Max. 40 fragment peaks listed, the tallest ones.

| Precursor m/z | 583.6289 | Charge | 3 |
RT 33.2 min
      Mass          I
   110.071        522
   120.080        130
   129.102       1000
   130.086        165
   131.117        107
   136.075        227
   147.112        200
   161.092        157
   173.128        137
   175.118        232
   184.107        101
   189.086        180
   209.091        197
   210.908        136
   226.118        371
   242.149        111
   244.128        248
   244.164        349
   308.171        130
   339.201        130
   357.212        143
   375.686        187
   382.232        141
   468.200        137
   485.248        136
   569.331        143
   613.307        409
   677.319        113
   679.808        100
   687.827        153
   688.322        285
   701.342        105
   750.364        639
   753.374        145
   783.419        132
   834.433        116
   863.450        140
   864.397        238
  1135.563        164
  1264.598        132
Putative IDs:
- DKLQESNALHQFYR - high, 99%
Theoretical neutral mass: 1747.8642 Da | Protein: Spectrin alpha chain, non-erythrocytic 1-like (LOC116308157, A0A6P8J9G7) | Order not shown by the fragments: D1-K2, N7-A8, F12-Y13
Matched peaks:
750.364 → y5
110.071 → imm. H
613.307 → y4
226.118 → b2-H2O
688.322 → y11-NH3++
244.128 → b2
175.118 → y1
136.075 → imm. Y
375.686 → y5++
1135.563 → y9
687.827 → y11-H2O++
753.374 → y12++
357.212 → b3
863.450 → y6
485.248 → y3
1264.598 → y10
339.201 → b3-H2O
120.080 → imm. F
242.149 → int LQ
701.342 → b6

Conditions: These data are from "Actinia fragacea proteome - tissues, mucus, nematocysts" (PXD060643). The sample is from Actinia fragacea. Conditions of this sample: extract: SDT buffer protein extract, trypsin digest. Protein digestion was performed with trypsin. Run on Q Exactive HF.